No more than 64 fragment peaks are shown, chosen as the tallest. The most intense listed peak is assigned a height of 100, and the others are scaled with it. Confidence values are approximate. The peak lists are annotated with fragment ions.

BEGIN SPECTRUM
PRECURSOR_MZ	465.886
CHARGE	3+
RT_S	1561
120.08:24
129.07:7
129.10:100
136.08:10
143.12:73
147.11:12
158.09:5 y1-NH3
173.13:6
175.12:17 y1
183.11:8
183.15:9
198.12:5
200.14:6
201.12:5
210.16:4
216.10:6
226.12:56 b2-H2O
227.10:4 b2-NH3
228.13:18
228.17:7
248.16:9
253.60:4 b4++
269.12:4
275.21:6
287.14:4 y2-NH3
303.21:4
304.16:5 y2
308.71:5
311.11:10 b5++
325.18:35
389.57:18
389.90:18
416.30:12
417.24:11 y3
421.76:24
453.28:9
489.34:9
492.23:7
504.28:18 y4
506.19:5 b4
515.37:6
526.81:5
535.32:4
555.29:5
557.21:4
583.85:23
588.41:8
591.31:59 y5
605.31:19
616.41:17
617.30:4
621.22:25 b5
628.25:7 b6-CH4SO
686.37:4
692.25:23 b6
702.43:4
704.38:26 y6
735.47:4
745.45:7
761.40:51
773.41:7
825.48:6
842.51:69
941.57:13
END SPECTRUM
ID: KDDM(ox)DALSSLER, secure, 99%
Mods: oxidation on M4
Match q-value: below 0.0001
Organism: Caenorhabditis elegans
Measured neutral mass: 1394.636 Da

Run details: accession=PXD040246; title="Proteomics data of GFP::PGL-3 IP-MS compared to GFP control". Sample species: Caenorhabditis elegans. Experimental condition: material: embryos; treatment: heat stress (26 °C); extract: GFP-Trap immunoprecipitation. Proteins were subjected to digestion with trypsin. Acquired on Orbitrap Exploris 480 with HCD.